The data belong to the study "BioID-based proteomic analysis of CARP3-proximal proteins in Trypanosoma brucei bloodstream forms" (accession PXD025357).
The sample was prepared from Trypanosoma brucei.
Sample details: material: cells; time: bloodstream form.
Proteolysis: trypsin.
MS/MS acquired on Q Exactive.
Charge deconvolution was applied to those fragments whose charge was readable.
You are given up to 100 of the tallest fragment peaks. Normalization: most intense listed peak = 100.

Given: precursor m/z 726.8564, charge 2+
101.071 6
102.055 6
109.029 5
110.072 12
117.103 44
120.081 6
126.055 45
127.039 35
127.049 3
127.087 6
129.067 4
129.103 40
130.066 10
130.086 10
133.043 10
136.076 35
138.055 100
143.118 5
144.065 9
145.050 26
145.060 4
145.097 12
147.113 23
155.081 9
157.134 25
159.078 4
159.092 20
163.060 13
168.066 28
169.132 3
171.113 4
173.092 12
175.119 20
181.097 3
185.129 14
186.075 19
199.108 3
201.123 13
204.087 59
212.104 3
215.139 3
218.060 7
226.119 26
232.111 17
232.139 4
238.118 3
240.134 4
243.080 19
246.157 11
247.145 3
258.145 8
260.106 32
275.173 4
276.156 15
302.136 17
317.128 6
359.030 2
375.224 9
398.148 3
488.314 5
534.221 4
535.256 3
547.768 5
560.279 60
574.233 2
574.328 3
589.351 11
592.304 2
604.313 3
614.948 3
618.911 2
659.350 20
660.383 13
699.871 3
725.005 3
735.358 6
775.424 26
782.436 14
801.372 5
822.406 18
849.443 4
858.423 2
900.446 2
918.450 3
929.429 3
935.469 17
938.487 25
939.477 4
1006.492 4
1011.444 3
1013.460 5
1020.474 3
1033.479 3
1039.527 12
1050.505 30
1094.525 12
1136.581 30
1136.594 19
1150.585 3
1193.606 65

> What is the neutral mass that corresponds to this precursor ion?
Take the m/z, subtract 1.00728, multiply what remains by 2, and you get 1451.698 Da.

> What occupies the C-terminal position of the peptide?
K = lysine.

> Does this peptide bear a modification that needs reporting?
Yes. Modification entry: carbamidomethylation on C2.

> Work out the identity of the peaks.
147.113 (y1 +K); 276.156 (y2 +E); 375.224 (y3 +V); 488.314 (y4 +L); 589.351 (y5 +T); 660.383 (y6 +A); 775.424 (y7 +D); 938.487 (y8 +Y); 1039.527 (y9 +T); 1136.581 (y10 +P); 1193.606 (y11 +G); 260.106 (b2 +VC(+57.02)); 317.128 (b3 +G); 129.103 (y1-H2O); 130.086 (y1-NH3); 258.145 (y2-H2O); 560.279 (y10-NH3++); 232.111 (a2); 102.055 (imm(E)); 133.043 (imm(C(cam))); 136.076 (imm(Y))

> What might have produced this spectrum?
VC(+57.02)GPTYDATLVEK (prob. 0.99)

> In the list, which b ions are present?
b2 and b3.

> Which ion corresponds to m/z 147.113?
m/z 147.113 is y1: the last residue (K), charge 1+.

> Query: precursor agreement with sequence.
Theory gives m/z 726.8556; the error is then +1.1 ppm.